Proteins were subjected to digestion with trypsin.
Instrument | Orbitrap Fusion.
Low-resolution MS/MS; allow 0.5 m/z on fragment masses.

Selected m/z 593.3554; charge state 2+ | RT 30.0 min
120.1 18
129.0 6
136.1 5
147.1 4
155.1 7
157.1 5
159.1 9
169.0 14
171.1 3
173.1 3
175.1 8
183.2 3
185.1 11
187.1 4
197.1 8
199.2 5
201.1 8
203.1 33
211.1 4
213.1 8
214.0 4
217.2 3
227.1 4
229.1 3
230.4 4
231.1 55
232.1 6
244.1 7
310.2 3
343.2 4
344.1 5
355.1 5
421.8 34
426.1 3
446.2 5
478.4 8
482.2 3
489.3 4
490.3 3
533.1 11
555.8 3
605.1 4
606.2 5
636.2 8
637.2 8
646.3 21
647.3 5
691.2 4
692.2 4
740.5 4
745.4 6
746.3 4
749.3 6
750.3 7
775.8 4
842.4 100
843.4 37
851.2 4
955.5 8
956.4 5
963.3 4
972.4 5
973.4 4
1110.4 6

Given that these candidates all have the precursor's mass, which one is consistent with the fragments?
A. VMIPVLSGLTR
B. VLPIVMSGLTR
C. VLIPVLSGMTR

Option A: VMIPVLSGLTR.

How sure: firm
Peaks accounted for:
175.1,y1
203.1,a2
213.1,b2-H2O
231.1,b2
344.1,b3
421.8,y8 2+
446.2,y4
533.1,y5
636.2,b6-NH3
646.3,y6
647.3,y6 isotope
745.4,y7
842.4,y8
843.4,y8 isotope
955.5,y9
956.4,y9 isotope